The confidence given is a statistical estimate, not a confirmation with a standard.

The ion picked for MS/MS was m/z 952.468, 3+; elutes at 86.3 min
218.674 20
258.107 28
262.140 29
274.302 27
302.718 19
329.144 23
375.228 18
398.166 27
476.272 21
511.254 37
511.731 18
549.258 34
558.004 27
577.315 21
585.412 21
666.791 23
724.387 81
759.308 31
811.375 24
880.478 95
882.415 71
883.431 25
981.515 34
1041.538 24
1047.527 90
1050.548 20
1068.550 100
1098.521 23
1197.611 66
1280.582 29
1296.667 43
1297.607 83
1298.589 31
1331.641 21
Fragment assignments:
y2 +DK	262.140
y3 +I	375.228
y4 +T	476.272
y5 +T	577.315
y6 +F	724.387
y8 +GV	880.478
y9 +T	981.515
y10 +S	1068.550
y11 +E	1197.611
y12 +V	1296.667
b4	398.166
b5 +I	511.254
b7 +NW	811.375
b8 +A	882.415
b13	1297.607
y10-18	1050.548
int GAE	258.107
int AGAE	329.144
Top hit: DPANINWASAGAEYVVESTGVFTTIDK (99%)
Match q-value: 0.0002; Source protein: Glyceraldehyde-3-phosphate dehydrogenase 1 (Gapdh1, P07486); Protein's organism: Drosophila melanogaster; Measured neutral mass: 2854.382 Da

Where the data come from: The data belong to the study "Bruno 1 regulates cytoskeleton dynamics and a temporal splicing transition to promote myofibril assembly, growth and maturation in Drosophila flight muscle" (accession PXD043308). Material from Drosophila melanogaster was analysed. Experimental condition: material: flight muscle. Peptides were produced with trypsin as the protease. The measurements used Q Exactive HF as the mass spectrometer and HCD for fragmentation.